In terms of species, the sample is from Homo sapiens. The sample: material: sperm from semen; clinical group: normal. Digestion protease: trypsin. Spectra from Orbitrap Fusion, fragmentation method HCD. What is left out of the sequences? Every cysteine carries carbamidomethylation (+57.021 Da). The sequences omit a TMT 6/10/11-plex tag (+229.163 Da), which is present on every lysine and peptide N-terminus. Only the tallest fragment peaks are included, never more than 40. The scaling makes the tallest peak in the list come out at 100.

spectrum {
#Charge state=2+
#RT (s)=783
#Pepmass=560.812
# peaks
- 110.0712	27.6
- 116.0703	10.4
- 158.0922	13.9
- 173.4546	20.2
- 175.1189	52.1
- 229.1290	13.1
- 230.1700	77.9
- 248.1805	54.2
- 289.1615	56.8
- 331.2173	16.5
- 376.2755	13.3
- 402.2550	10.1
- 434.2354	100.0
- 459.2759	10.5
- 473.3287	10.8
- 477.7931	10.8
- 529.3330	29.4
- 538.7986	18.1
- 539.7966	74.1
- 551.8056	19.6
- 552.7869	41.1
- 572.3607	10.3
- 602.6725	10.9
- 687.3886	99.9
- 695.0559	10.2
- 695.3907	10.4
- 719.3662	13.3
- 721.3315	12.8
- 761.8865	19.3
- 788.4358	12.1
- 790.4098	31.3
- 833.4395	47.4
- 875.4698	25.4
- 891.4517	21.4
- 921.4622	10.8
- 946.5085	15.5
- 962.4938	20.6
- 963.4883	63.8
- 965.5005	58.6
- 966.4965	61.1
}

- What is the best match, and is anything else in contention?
  1. TAGLDTSAR: 0.99

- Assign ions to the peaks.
  y1 (175.1189), y4 (434.2354), y7 (719.3662), y8 (790.4098), b1 (331.2173), b2 (402.2550), b3 (459.2759), b4 (572.3607), b5 (687.3886), b6 (788.4358), b7 (875.4698), b8 (946.5085), y1-NH3 (158.0922), y2-NH3 (229.1290), prec-H2O^2 (551.8056), whole tag (230.1700)